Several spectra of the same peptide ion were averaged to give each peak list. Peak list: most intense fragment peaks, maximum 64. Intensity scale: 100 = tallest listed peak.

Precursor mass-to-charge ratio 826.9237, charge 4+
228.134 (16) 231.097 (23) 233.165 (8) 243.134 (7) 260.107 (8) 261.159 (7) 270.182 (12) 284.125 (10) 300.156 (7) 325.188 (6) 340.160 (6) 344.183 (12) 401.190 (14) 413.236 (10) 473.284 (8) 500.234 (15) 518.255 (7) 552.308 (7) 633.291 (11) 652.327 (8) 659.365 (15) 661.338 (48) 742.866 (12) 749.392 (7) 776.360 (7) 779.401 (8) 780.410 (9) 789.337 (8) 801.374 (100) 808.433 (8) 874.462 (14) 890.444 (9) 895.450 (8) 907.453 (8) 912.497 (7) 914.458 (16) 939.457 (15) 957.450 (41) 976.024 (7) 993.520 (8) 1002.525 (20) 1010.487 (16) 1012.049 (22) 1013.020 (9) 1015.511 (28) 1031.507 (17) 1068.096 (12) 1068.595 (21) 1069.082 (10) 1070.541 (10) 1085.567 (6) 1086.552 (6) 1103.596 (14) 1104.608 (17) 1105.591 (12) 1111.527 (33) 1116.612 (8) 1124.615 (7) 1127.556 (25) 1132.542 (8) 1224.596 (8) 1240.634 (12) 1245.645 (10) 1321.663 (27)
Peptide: GQTAYSSVILGN(deam)VGNQLLTMQITLPADDQQK
ID confidence: speculative
Alternatives: GQTAYSSVILGNVGN(deam)QLLTMQITLPADDQQK, speculative
Localization is not certain.
Labelled peaks (best match): 801.37 [y7]; 1015.51 [y9]; 1002.53 [b10-H2O]; 914.46 [y8]; 401.19 [y7++]; 633.29 [y5]; 284.13 [int PAD]; 907.45 [b9]; 518.26 [y4]; 776.36 [b8-H2O]; 340.16 [b4-H2O]

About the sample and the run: Sample from Escherichia coli. Fragmentation technique: HCD.